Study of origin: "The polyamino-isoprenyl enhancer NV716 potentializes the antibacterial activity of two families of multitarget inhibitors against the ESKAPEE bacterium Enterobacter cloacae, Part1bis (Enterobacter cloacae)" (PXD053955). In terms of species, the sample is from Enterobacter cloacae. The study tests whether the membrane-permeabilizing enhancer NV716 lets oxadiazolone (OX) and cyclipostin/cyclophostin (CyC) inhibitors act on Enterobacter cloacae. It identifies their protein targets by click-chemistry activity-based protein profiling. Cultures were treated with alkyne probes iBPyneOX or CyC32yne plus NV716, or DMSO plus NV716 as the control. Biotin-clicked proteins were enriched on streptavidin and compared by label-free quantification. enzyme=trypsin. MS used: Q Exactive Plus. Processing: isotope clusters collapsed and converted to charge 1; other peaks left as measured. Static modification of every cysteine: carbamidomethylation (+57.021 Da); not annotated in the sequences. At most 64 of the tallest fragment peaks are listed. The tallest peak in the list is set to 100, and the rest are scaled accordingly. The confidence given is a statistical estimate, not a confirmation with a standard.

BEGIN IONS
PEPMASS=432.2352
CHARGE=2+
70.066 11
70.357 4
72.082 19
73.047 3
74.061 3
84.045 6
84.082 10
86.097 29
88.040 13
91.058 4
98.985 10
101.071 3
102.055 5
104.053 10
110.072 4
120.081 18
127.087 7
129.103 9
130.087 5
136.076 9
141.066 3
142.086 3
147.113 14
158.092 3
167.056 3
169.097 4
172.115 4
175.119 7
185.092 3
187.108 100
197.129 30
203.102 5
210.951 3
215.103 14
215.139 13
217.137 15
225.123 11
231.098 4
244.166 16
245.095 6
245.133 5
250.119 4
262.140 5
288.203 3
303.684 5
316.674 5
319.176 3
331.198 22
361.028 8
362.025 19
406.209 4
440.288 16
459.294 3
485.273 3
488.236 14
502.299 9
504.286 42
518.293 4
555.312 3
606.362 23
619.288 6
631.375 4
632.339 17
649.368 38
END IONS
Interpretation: DVFK[Carbamyl]SPK (confidence 0.90)
Modified residues: carbamylation on K4; Molecular formula: C39H62N10O12; Theoretical neutral mass: 862.4549 Da; Mass error: +1.1 ppm; Matched intensity: 47%; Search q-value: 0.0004; Observed mass: 862.456 Da
Assigned peaks: {"70.066": "immonium P", "72.082": "immonium V", "84.082": "immonium K-NH3", "88.040": "a1", "120.081": "immonium F", "129.103": "y1-H2O", "130.087": "y1-NH3", "147.113": "y1", "185.092": "int(SP)", "187.108": "a2", "215.103": "b2", "244.166": "y2", "316.674": "y5-NH3²⁺", "319.176": "int(FK[Carbamyl])", "331.198": "y3", "406.209": "int(FK[Carbamyl]S)", "485.273": "y4-NH3", "502.299": "y4", "632.339": "y5-NH3", "649.368": "y5"}